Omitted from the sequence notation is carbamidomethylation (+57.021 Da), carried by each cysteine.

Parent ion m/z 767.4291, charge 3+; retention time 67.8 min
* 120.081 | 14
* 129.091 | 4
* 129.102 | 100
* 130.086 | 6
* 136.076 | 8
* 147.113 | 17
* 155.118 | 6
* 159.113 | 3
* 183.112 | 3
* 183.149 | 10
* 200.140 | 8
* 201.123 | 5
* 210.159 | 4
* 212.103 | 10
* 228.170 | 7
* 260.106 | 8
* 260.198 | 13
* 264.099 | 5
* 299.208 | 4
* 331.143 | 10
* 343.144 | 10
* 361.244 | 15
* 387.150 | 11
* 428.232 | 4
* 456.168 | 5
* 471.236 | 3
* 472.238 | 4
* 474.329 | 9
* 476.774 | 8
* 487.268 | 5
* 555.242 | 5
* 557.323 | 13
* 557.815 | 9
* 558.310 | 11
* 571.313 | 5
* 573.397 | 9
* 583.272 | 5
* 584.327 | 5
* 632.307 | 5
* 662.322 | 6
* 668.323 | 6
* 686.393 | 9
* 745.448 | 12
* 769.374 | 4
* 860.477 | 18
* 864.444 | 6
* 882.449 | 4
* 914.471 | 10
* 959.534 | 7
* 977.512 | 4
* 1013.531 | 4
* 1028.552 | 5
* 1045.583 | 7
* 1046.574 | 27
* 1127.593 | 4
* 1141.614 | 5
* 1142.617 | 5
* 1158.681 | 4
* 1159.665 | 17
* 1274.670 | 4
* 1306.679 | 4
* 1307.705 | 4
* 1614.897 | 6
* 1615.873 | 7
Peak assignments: [(129.102, "y1-H2O"), (1046.574, "y10"), (860.477, "y8"), (1159.665, "y11"), (147.113, "y1"), (361.244, "y3"), (260.198, "y2"), (745.448, "y7"), (387.150, "int. VN[+0.9840]GD"), (558.310, "b6"), (343.144, "int. PNM"), (331.143, "int. AGMA"), (573.397, "y5"), (474.329, "y4"), (686.393, "b7"), (260.106, "int. AGM"), (228.170, "b2"), (959.534, "y9"), (130.086, "y1-NH3"), (864.444, "b17²⁺"), (1614.897, "y15"), (1142.617, "y11-NH3"), (1141.614, "b11"), (571.313, "b11²⁺"), (487.268, "b5"), (1028.552, "b10"), (210.159, "b2-H2O"), (299.208, "b3"), (428.232, "int. MAKP"), (471.236, "int. KPNM")]
Top candidate: KVAGMAKPNMIISVN[+0.9840]GDVITIK
Posterior probability: 99%
Close rivals: none close
Mods: deamidation on N15; Calculated mass: 2299.2644 Da; Error: +0.5 ppm; Intensity explained: 64%; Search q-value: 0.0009; Source protein: Fatty acid-binding protein, adipocyte (FABP4, P15090); Position in protein: 32-53; Organism: Homo sapiens; Measured neutral mass: 2299.265 Da; Order taken from the database: K1-V2, G4-M5, P8-M10, G16-D17

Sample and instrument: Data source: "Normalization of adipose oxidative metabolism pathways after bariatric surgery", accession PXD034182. The sample under study is from Homo sapiens. The sample was digested using trypsin. Instrument used: Q Exactive HF. Fragmentation used: HCD.